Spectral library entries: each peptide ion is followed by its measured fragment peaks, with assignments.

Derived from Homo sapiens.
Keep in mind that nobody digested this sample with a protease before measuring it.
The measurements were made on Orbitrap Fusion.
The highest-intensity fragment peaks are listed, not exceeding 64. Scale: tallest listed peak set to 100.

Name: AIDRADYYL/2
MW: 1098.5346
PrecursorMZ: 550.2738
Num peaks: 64
110.068 7
120.080 8
129.101 3
132.101 16 y1
136.075 70 Imm-Y
157.132 8 a2
173.481 9
185.091 2
199.179 12
213.086 4
225.042 3
227.175 3
233.164 2
239.094 6
242.149 3
249.159 15
269.160 11
275.175 2
277.154 6 y2-H2O
288.154 3
292.140 2
295.102 2
295.164 6 y2
299.061 3
314.133 5
369.260 2
379.206 2
385.207 28
389.195 5
428.202 3
437.208 10
439.206 2
454.348 3
456.254 2 b4
458.197 4 int DRAD
468.183 3
482.344 5
518.752 4
544.321 3
565.380 3
570.336 4
581.270 3
583.390 3
587.246 3
605.256 3
642.319 100 b6
661.329 12
676.339 13
694.348 3
711.449 8
714.322 4
742.314 5
759.375 6
760.353 3
776.355 11
777.385 17 a7
805.382 92 b7
812.494 5
823.406 6
840.492 7
873.409 15
915.420 7 y7
940.449 47 a8
968.445 33 b8
How sure: 0.98